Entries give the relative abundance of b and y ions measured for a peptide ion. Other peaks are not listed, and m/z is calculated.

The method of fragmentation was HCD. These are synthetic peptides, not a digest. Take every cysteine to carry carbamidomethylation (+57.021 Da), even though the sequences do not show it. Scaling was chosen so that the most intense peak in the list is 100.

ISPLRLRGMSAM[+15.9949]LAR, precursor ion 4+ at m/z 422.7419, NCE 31
	175.119:16.7 y1
	180.124:0.9 y3^2
	201.123:10.0 b2
	246.156:15.1 y2
	253.641:1.0 y4^2
	359.240:24.3 y3
	418.777:0.4 b7^2
	464.264:1.1 y12^3
	481.604:1.3 b13^3
	496.615:64.5 y13^3
	506.276:4.8 y4
	512.808:1.8 b9^2
	525.625:100.0 y14^3
	556.324:10.4 b10^2
	561.300:1.2 y10^2
	591.842:25.0 b11^2
	665.360:4.8 b12^2

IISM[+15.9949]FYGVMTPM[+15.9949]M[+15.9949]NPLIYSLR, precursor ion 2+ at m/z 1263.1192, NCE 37
	175.119:34.7 y1
	227.175:37.3 b2
	288.203:19.8 y2
	314.207:47.7 b3
	375.235:42.4 y3
	538.298:100.0 y4
	651.382:29.9 y5
	683.846:10.9 y11^2
	861.519:58.2 y7
	975.562:14.1 y8
	1366.686:9.5 y11

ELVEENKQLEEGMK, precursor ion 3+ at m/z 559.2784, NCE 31
	147.113:39.8 y1
	243.134:26.6 b2
	335.175:15.7 y3
	464.217:25.0 y4
	481.752:11.5 y8^2
	538.774:27.3 y9^2
	593.260:38.8 y5
	603.295:35.3 y10^2
	667.816:100.0 y11^2
	706.344:40.0 y6
	717.351:85.6 y12^2
	773.893:5.9 y13^2
	834.403:25.6 y7
	1076.541:4.8 y9

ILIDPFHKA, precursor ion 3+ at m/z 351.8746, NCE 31
	218.150:34.5 y2
	227.175:32.4 b2
	300.169:41.8 y5^2
	355.209:100.0 y3
	502.277:31.2 y4
	599.330:88.6 y5
	714.357:25.6 y6
	827.441:6.3 y7

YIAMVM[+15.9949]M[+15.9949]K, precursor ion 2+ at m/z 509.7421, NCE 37
	147.113:73.5 y1
	277.155:100.0 b2
	294.148:89.4 y2
	336.150:3.7 y5^2
	348.192:22.7 b3
	441.184:64.8 y3
	540.252:53.8 y4
	671.292:26.2 y5
	742.330:73.3 y6
	855.414:5.2 y7

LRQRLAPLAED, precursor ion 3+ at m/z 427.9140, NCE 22
	134.045:22.6 y1
	263.087:3.2 y2
	334.124:0.8 y3
	369.740:2.5 b6^2
	418.267:0.9 b7^2
	474.809:25.8 b8^2
	510.327:81.5 b9^2
	574.849:100.0 b10^2

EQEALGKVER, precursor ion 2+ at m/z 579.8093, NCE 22
	175.119:23.9 y1
	258.108:35.5 b2
	304.162:5.4 y2
	386.737:15.9 y7^2
	387.151:21.0 b3
	403.230:19.6 y3
	451.259:29.3 y8^2
	458.188:13.7 b4
	515.288:50.9 y9^2
	531.325:7.5 y4
	588.346:100.0 y5
	628.294:3.9 b6
	701.430:39.8 y6
	772.468:43.7 y7
	901.510:76.6 y8
	984.500:14.6 b9

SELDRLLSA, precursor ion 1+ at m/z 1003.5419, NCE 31
	217.082:21.2 b2
	330.166:15.5 b3
	445.193:10.7 b4
	559.356:100.0 y5
	601.294:42.7 b5
	714.378:13.6 b6
	787.467:52.1 y7
	827.462:12.9 b7
	914.494:18.0 b8

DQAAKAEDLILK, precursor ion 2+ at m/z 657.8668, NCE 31
	147.113:62.9 y1
	244.093:100.0 b2
	260.197:91.7 y2
	315.130:86.0 b3
	373.281:12.6 y3
	386.167:26.7 b4
	415.188:4.7 b8^2
	465.287:10.9 y8^2
	471.730:9.1 b9^2
	486.365:30.7 y4
	500.806:9.3 y9^2
	514.262:6.7 b5
	528.272:1.9 b10^2
	536.324:37.2 y10^2
	585.299:13.9 b6
	600.353:33.6 y11^2
	601.392:9.1 y5
	714.342:10.0 b7
	730.435:17.3 y6
	801.472:71.4 y7
	829.369:33.5 b8
	929.567:46.9 y8
	942.453:51.8 b9
	1000.604:40.6 y9
	1055.537:36.5 b10
	1071.641:35.7 y10
	1168.621:10.7 b11

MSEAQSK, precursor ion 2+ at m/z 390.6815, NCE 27
	147.113:21.7 y1
	219.080:11.5 b2
	234.145:10.5 y2
	433.241:18.2 y4
	562.283:26.8 y5
	649.315:100.0 y6

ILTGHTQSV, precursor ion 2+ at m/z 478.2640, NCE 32
	118.086:20.7 y1
	205.118:24.3 y2
	227.175:39.0 b2
	434.225:7.4 y4
	522.303:6.3 b5
	571.283:18.4 y5
	628.305:14.2 y6
	729.353:100.0 y7
	751.410:8.6 b7
	838.442:7.0 b8
	842.437:39.7 y8

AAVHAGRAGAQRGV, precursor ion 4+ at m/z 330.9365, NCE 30
	143.081:2.0 b2
	175.108:1.7 y2
	190.108:0.4 b4^2
	291.167:0.7 y9^3
	329.685:0.6 y7^2
	331.209:3.7 y3
	360.532:100.0 y11^3
	379.209:0.6 b4
	393.555:4.5 y12^3
	407.736:1.3 y8^2
	417.234:3.9 y13^3
	436.246:21.5 y9^2
	459.267:3.2 y4
	471.765:99.5 y10^2
	530.305:1.8 y5
	540.294:69.4 y11^2
	587.326:4.8 y6
	589.829:2.6 y12^2
	658.363:5.9 y7

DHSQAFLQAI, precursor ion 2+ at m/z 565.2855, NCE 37
	132.102:37.2 y1
	203.139:30.0 y2
	253.093:32.1 b2
	270.114:4.1 b5^2
	331.198:1.5 y3
	340.125:13.4 b3
	343.648:4.5 b6^2
	400.190:2.7 b7^2
	468.184:25.3 b4
	539.221:91.3 b5
	686.289:100.0 b6
	799.373:28.8 b7
	927.432:6.2 b8
	998.469:1.2 b9

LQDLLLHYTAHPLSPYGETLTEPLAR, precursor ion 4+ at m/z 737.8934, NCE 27
	175.119:3.9 y1
	228.650:9.5 y4^2
	242.150:8.0 b2
	246.156:3.2 y2
	293.171:0.4 y5^2
	343.695:3.5 y6^2
	357.177:4.0 b3
	359.240:2.4 y3
	400.237:3.2 y7^2
	417.248:0.5 b7^2
	450.761:1.8 y8^2
	456.293:79.6 y4
	470.261:3.1 b4
	534.959:2.0 b14^3
	567.310:2.2 b15^3
	583.345:2.6 b5
	585.336:32.8 y5
	621.665:0.4 b16^3
	640.672:2.7 b17^3
	653.351:5.7 b11^2
	673.851:0.8 y12^2
	683.686:5.7 b18^3
	686.383:100.0 y6
	696.429:1.2 b6
	701.878:1.7 b12^2
	706.029:1.8 y19^3
	717.367:9.2 y13^2
	717.369:9.2 b19^3
	758.420:2.5 b13^2
	788.746:5.9 b21^3
	789.409:5.3 y21^3
	799.467:18.2 y7
	801.936:11.4 b14^2
	822.436:0.6 y15^2
	833.488:2.2 b7
	850.462:0.9 b15^2
	890.965:0.6 y16^2
	900.515:8.2 y8
	903.141:1.2 y24^3
	931.994:19.5 b16^2
	960.504:16.8 b17^2
	996.551:1.8 b8
	1025.026:36.9 b18^2
	1029.557:0.6 y9
	1058.539:1.1 y19^2
	1075.549:26.2 b19^2
	1086.579:1.7 y10
	1097.599:0.6 b9
	1132.092:4.1 b20^2
	1168.636:2.2 b10
	1182.615:0.8 b21^2
	1247.137:0.7 b22^2
	1305.695:6.5 b11
	1515.832:1.1 b13
	1602.864:1.3 b14